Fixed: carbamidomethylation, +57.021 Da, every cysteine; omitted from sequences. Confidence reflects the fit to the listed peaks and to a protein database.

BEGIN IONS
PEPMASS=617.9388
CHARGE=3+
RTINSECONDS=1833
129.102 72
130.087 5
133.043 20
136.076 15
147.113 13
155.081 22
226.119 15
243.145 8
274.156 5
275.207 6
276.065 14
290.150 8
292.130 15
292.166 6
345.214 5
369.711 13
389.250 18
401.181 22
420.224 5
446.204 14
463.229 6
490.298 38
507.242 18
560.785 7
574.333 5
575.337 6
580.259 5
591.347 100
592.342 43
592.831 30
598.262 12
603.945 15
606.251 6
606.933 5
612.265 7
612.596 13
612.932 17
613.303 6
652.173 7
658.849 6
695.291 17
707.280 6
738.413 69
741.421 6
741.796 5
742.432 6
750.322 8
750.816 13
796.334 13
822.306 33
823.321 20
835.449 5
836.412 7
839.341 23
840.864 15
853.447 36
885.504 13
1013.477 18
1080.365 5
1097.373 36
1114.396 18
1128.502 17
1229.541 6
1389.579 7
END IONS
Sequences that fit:
1. [Carbamyl]-KYQCTDCDFTTNKK (prob. 0.99)
Modified residues: carbamylation on the N-terminus
Molecular formula: C76H118N22O28S2
Error: +1.0 ppm
Species: Homo sapiens
Order not fixed by the main ion series: Y2-Q3
Identified fragments: {"591.347": "y5", "129.102": "y1-H2O", "738.413": "y6", "490.298": "y4", "853.447": "y7", "1097.373": "b8-NH3", "822.306": "b6-NH3", "839.341": "b6", "133.043": "imm. C(cam)", "1013.477": "y8", "507.242": "y8++", "389.250": "y3", "1114.396": "b8", "695.291": "y11++", "612.932": "prec-NH3+++ 13C2", "1128.502": "y9", "136.076": "imm. Y", "292.130": "int(YQ)", "840.864": "y13++", "446.204": "b3-NH3", "276.065": "int(DC)", "147.113": "y1", "612.596": "prec-NH3+++ 13C", "750.816": "y12-NH3++", "369.711": "y6++", "243.145": "int(NK)", "750.322": "y12-H2O++", "1389.579": "y11", "612.265": "prec-NH3+++", "836.412": "y7-NH3", "1229.541": "y10", "707.280": "b5-NH3", "463.229": "b3", "275.207": "y2", "130.087": "y1-NH3"}

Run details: Taxon: Homo sapiens. The sample: strain: U2OS; treatment: hydroxyurea; time: 2 h; extract: His10-SUMO-2 conjugate purification (denaturing). Protease: trypsin. Peptide fragmentation: HCD.